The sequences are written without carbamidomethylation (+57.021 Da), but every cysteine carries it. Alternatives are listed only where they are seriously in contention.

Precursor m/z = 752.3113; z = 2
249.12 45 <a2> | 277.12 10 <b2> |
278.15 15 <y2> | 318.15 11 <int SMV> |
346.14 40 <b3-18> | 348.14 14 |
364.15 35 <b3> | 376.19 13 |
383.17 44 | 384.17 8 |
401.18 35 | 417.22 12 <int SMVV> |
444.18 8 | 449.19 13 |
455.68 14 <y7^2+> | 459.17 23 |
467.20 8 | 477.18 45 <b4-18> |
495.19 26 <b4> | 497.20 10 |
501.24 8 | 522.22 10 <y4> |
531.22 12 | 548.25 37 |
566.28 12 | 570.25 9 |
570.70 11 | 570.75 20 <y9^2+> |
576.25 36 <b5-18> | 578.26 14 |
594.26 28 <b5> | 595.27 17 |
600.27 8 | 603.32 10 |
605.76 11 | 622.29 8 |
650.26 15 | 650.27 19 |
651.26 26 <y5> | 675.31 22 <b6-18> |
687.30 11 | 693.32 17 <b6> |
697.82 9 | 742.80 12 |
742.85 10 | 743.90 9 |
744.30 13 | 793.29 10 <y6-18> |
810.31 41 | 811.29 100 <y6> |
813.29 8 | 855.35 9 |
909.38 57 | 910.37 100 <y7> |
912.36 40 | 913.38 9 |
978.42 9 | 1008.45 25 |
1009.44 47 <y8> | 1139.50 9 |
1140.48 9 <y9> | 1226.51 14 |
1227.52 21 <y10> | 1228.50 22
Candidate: EFSMVVCEN[+0.9840]EMK (0.95)
Modified residues: deamidation on N9 | Elemental formula: C62H98N14O23S3 | Monoisotopic mass: 1502.6091 Da | Precursor mass error: -0.7 ppm | Explained intensity: 51% | Bonds covered: 8 of 11 | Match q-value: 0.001 | Protein match: Endo-1,4-beta-xylanase Z (xynZ, P10478) | Taxon: Acetivibrio thermocellus | Measured neutral mass: 1502.608 Da | Order not fixed by the main ion series: E1-F2, N9-E10, M11-K12

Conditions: The material is from Acetivibrio thermocellus DSM 2360. Conditions of this sample: strain: DSM 2360; material: secretome; medium: MTC medium with cellobiose. Protein cleavage by trypsin. Instrument: timsTOF HT.